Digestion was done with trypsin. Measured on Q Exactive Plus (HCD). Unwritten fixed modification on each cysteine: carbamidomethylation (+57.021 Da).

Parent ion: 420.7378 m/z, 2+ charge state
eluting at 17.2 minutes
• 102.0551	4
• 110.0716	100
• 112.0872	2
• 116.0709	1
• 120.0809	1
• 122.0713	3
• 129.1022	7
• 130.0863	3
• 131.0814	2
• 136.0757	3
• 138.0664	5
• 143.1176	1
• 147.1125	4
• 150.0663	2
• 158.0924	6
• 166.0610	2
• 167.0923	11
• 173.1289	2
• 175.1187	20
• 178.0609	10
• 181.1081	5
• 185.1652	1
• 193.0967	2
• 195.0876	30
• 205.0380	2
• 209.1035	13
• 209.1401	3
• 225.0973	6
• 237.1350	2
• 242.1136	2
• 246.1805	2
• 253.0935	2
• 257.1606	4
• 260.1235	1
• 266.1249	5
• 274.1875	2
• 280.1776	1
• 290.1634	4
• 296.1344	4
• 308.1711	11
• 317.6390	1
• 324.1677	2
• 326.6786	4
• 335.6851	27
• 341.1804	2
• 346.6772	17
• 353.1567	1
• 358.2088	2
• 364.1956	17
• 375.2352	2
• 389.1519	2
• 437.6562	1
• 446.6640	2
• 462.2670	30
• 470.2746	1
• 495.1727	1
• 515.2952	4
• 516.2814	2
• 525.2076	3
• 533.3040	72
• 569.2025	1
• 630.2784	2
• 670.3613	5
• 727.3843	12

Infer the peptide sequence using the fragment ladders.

The precursor at m/z 420.7378 with charge 2+ has a neutral mass of 839.461 Da.

y ladder as read from the C-terminus, with water plus a proton (19.018) as the base:
y1 175.1187: +156.1009 = R
y2 274.1875: +99.0688 = V
y3 375.2352: +101.0477 = T
y4 462.2670: +87.0318 = S
y5 533.3040: +71.0370 = A
y6 670.3613: +137.0573 = H
y7 727.3843: +57.0230 = G
The whole peptide (MH+) lies 113.08 above the last y ion, matching L/I

The matching peptide is IGHASTVR; 839.461 Da is its calculated mass. The masses do not tell L from I, so that choice is not read from the ladders.

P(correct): 0.99
Assigned peaks: y1 +R (175.1187); y2 +V (274.1875); y3 +T (375.2352); y4 +S (462.2670); y5 +A (533.3040); y6 +H (670.3613); y6++ (335.6851); y7 +G (727.3843); y7++ (364.1956); b3 +IGH (308.1711); y1-NH3 (158.0924); y2-NH3 (257.1606); y3-NH3 (358.2088); y5-H2O (515.2952); y5-NH3 (516.2814); y6-H2O++ (326.6786); b3-H2O (290.1634); a2 (143.1176); a3 (280.1776); internal-GH-CO (167.0923); internal-HA-CO (181.1081); internal-GH (195.0876); internal-HA (209.1035); internal-AST-H2O (242.1136); internal-AST (260.1235); internal-GHA (266.1249); internal-HAS (296.1344); internal-GHAS (353.1567); imm(H) (110.0716); imm(R-NH3) (112.0872)